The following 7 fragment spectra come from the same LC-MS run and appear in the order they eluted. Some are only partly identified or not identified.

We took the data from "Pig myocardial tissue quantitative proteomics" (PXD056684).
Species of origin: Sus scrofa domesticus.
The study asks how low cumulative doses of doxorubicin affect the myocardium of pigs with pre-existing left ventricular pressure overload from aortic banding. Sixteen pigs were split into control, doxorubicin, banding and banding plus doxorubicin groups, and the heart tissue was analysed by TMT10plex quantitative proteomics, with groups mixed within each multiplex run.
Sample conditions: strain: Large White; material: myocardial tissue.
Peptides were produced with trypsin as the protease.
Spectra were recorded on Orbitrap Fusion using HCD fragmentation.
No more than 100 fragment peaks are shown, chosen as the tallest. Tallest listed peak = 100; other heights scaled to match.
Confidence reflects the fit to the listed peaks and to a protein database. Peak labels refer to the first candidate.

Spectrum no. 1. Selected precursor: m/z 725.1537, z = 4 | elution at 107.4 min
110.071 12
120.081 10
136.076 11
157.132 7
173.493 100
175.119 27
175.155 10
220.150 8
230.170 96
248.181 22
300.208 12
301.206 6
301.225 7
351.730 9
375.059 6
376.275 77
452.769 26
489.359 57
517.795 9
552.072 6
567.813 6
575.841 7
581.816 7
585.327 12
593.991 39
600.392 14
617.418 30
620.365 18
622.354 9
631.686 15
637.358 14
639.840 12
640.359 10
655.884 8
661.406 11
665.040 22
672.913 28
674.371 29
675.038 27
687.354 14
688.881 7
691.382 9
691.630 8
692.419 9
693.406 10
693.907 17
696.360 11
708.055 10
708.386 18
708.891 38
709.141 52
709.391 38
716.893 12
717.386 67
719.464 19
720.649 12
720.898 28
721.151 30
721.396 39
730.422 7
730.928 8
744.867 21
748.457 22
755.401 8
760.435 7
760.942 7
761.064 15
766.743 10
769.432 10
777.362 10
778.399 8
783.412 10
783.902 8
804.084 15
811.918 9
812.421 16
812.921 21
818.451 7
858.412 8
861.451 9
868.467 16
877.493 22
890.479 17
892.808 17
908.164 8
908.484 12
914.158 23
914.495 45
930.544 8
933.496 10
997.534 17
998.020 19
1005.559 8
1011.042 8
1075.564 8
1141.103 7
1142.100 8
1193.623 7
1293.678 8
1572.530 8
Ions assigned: y1 376.275, y2 489.359, y3 617.418, y4 748.457, y5 877.493, y6 1005.559, y11^3 622.354, y12^2 997.534, b1 301.206, b4^2 452.769, b6^2 581.816, b7^2 760.435, b9^2 890.479, b9^3 593.991, b10^3 631.686, b11^2 1011.042, b11^3 674.371, b12^2 1075.564, b12^3 717.386, b13^2 1141.103, b13^3 761.064, y3-NH3 600.392, precursor-H2O^4 720.649, precursor-NH3^4 720.898, tag ion 230.170, precursor-NH3^4 isotope 721.151, precursor-NH3^4 2nd isotope 721.396, b7^2 isotope 760.942
Candidate sequences:
1. [+229.1629]-AMK[+229.1629]DEEK[+229.1629]MEIQEMQLK[+229.1629]	possible
2. [+229.1629]-AMK[+229.1629]DEEK[+229.1629]MELQEMQLK[+229.1629]	possible

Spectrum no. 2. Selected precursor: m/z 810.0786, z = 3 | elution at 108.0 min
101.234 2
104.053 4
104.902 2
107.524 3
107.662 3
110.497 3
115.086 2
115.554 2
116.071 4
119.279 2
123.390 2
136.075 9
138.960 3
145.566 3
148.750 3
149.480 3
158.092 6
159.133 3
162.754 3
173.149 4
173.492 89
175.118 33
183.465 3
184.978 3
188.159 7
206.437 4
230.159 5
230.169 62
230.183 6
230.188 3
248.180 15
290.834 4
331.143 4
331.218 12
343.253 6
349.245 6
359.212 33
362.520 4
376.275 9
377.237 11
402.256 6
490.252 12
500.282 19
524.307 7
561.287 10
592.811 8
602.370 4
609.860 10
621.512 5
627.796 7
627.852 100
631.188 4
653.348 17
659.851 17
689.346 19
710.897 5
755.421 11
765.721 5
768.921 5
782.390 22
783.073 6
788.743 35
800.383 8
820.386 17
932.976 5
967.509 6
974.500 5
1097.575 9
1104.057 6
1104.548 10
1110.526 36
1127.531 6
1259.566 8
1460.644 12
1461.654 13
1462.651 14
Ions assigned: y1 175.118, y9^2 659.851, b1 377.237, b2 524.307, b3 653.348, b4 782.390, b7 1110.526, b12^2 932.976, y1-NH3 158.092, y4-CH4SO 500.282, y9-CH4SO^2 627.852, a1 349.245, precursor-CH4SO^3 788.743, Imm-M 104.053, tag ion 230.169
Candidate sequences:
1. [+229.1629]-FFEEVNDPAK[+229.1629]NDM[+15.9949]LER	probable
Mods: a TMT 6/10/11-plex tag on the N-terminus, a TMT 6/10/11-plex tag on K10 and oxidation on M13
Error: -0.3 ppm
From protein: Very long-chain specific acyl-CoA dehydrogenase, mitochondrial (ACADVL, A0A0B8RTA8)

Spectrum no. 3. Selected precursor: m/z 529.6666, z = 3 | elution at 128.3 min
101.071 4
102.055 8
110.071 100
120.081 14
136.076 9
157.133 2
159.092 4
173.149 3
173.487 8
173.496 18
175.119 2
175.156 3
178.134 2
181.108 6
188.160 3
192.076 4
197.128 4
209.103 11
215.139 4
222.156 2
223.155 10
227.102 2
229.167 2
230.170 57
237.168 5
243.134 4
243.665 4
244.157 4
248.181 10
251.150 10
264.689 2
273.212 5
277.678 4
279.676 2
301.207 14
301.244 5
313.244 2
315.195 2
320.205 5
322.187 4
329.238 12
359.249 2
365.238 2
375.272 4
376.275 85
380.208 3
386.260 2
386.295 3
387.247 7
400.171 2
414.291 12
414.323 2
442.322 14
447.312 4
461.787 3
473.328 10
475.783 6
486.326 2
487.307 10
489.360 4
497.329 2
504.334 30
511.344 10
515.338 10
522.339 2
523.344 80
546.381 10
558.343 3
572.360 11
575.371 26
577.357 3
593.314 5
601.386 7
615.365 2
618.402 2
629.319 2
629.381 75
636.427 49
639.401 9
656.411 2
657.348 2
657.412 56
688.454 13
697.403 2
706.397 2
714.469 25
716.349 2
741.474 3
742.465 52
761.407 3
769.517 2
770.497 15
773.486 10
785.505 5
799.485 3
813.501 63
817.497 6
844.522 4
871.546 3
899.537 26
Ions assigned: y1 376.275, y2 504.334, y3 575.371, y4 688.454, y5 817.497, b1 329.238, b2 442.322, b4 657.412, b5 770.497, b6 899.537, y1-NH3 359.249, y2-H2O 486.326, y2-NH3 487.307, y2-NH3^2 244.157, y3-NH3 558.343, y3-NH3^2 279.676, y5-H2O 799.485, b3-H2O 511.344, b4-H2O 639.401, a1 301.244, a2 414.323, a6 871.546, Imm-Q 101.071, Imm-E 102.055, tag ion 230.170
Candidate sequences:
1. [+229.1629]-VLSQIELAQK[+229.1629]	confident
Mods: a TMT 6/10/11-plex tag on the N-terminus and a TMT 6/10/11-plex tag on K10
Error: -1.8 ppm
Another precursor seems to contribute: [+229.1629]-ALTGGIAHLFK[+229.1629], 3+, precursor 529.33. Ions: b2 414.291, b3 515.338, y2 523.344, b4 572.360, b5 629.381, y3 636.427, b6 742.465, y4 773.486, b7 813.501, y5 844.522

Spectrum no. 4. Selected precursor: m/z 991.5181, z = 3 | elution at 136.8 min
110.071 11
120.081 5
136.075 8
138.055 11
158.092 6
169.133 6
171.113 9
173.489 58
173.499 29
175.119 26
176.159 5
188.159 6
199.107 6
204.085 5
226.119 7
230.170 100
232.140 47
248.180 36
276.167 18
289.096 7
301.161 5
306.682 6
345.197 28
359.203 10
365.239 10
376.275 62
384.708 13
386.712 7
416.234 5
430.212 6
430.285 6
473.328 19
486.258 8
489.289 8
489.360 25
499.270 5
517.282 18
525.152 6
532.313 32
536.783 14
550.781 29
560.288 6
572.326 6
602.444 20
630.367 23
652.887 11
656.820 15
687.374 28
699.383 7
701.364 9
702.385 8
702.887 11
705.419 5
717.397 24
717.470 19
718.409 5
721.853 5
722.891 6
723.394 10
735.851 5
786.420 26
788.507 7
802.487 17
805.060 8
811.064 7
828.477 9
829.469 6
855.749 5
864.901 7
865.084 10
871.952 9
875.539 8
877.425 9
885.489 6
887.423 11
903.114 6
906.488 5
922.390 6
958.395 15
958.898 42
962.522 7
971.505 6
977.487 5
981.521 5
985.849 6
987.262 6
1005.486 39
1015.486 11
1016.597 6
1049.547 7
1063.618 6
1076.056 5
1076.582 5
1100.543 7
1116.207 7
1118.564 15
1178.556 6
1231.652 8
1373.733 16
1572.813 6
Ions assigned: no ion series assigned
Candidate sequences: no reliable match

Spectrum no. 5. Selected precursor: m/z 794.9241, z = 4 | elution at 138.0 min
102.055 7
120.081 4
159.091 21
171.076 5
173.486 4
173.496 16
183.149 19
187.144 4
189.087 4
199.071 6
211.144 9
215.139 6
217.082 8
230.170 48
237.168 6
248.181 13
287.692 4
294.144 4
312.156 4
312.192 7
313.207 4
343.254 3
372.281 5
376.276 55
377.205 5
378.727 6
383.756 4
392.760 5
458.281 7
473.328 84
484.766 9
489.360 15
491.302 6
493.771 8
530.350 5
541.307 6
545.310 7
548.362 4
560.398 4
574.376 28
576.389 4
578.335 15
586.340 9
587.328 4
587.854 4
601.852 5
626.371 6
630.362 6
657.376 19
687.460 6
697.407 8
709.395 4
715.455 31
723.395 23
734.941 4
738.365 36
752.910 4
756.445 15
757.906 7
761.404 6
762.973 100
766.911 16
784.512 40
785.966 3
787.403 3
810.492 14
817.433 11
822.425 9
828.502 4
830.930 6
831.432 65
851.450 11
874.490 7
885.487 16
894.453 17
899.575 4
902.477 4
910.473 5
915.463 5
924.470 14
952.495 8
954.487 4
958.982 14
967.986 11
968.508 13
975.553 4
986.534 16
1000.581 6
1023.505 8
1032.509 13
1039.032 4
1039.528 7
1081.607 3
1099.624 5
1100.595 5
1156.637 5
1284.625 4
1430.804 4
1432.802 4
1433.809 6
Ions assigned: y1 376.276, y2 473.328, y2^2 237.168, y3 574.376, y3^2 287.692, y4 687.460, y5 784.512, y5^2 392.760, y7 1000.581, b5^2 545.310, b6^2 601.852, b7^2 630.362, b9^2 723.395, b10^2 766.911, b11^2 831.432, b12^2 924.470, b13^2 967.986, b14^2 1032.509, y5-H2O^2 383.756, b10-H2O^2 757.906, b11-H2O^2 822.425, b12-H2O^2 915.463, b13-H2O^2 958.982, b14-H2O^2 1023.505, int(PIT) 312.192, Imm-E 102.055, Imm-W 159.091, tag ion 230.170
Candidate sequences:
1. [+229.1629]-VK[+229.1629]C[+57.0215]ENLGGESEWSEISEPITPK[+229.1629]	confident
Mods: a TMT 6/10/11-plex tag on the N-terminus, a TMT 6/10/11-plex tag on K2, carbamidomethylation on C3 and a TMT 6/10/11-plex tag on K22
Error: -0.2 ppm

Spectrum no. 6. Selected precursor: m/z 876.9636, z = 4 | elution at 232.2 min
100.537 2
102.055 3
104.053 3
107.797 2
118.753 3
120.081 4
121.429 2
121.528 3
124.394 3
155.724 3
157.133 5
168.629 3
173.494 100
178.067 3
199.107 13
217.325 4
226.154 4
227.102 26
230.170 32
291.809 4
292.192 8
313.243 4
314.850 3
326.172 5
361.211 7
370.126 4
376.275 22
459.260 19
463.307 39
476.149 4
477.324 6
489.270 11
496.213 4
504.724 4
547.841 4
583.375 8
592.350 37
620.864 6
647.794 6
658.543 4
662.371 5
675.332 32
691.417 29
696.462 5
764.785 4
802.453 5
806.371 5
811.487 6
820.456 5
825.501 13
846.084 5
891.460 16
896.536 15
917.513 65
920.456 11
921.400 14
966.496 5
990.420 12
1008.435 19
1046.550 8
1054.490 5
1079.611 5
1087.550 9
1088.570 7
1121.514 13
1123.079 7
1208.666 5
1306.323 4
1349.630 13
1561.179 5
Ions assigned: y1 376.275, y2 463.307, y3 592.350, y4 691.417, y5 820.456, y6 917.513, y6^2 459.260, y7 1046.550, b1 361.211, b2 489.270, b4 675.332, b5 806.371, b6 921.400, b7 1008.435, b8 1121.514, b10 1349.630, b13^2 966.496, b16^2 1123.079, y5-H2O 802.453, b7-H2O 990.420, int(EP-CO) 199.107, int(EP) 227.102, int(LDP) 326.172, int(PQK[+229.1629]) 583.375, int(PQK[+229.1629]L) 696.462, int(PQK[+229.1629]LE) 825.501, int(PQK[+229.1629]LEA) 896.536, Imm-E 102.055, Imm-M 104.053, tag ion 230.170
Candidate sequences:
1. [+229.1629]-MQGEMDSLLDPQK[+229.1629]LEAITEPEVESK[+229.1629]	confident
Mods: a TMT 6/10/11-plex tag on the N-terminus, a TMT 6/10/11-plex tag on K13 and a TMT 6/10/11-plex tag on K25
Error: -2.7 ppm

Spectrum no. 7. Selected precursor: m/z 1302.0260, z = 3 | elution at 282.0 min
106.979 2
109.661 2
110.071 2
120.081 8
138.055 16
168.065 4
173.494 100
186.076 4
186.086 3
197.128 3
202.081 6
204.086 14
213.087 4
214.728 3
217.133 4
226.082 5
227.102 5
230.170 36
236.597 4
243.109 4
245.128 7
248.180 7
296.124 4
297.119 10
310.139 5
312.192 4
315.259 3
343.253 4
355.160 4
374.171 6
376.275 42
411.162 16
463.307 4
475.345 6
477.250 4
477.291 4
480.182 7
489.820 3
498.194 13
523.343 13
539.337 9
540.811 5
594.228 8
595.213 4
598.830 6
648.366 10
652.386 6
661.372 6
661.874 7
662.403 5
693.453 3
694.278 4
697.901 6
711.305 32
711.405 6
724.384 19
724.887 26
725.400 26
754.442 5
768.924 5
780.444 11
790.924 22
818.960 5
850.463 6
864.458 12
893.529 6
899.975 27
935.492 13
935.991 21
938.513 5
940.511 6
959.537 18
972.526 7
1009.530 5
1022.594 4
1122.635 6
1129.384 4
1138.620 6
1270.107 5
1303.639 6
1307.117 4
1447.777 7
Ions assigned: y1 376.275, y2 463.307, y4 662.403, y7 959.537, b9^2 598.830, b10^2 648.366, b11^2 697.901, b12^2 754.442, b13^2 818.960, b15^2 940.511, Imm-F 120.081, tag ion 230.170
Candidate sequences:
1. [+229.1629]-SAIRDNNPVVVLENELM[+15.9949]YGVPFELPAEAQSK[+229.1629]	probable
Mods: a TMT 6/10/11-plex tag on the N-terminus, oxidation on M17 and a TMT 6/10/11-plex tag on K31
Error: +1.7 ppm
From protein: Pyruvate dehydrogenase E1 component subunit beta (PDHB, A0A8D1B2N4)